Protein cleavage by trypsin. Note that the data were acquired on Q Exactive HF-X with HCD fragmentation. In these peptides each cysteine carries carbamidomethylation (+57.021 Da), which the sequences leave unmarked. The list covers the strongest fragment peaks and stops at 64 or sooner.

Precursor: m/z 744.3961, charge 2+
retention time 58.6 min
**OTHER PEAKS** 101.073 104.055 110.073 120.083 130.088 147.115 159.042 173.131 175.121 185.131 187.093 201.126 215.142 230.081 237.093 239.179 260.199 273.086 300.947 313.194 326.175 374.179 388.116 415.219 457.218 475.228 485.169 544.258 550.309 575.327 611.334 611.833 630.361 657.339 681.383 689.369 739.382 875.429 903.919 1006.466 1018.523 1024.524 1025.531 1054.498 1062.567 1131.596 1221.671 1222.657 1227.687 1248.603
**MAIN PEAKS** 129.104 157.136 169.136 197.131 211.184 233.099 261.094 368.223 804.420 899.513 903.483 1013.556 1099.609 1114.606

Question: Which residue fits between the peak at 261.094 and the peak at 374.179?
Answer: Spacing 113.085 -> leucine or isoleucine (L/I), residue mass 113.084.

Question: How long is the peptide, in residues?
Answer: Its length is 12 residues.

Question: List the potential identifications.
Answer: MEITNPLNWEIK, confident, 99%

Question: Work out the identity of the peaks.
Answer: y1 at 147.115 | y2 at 260.199 | y4 at 575.327 | y5 at 689.369 | y7 at 899.513 | y8 at 1013.556 | y9 at 1114.606 | y10 at 1227.687 | b2 at 261.094 | b3 at 374.179 | b4 at 475.228 | y1-H2O at 129.104 | y1-NH3 at 130.088 | b4-H2O at 457.218 | a2 at 233.099 | imm(M) at 104.055

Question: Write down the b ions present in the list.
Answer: b2, b3 and b4.

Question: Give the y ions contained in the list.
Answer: y1, y2, y4, y5, y7, y8, y9 and y10.

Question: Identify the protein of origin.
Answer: Beta-glucoside operon antiterminator (BTBSAS_170015, A0A1D2KEJ8, Brochothrix thermosphacta), residues 108 to 119.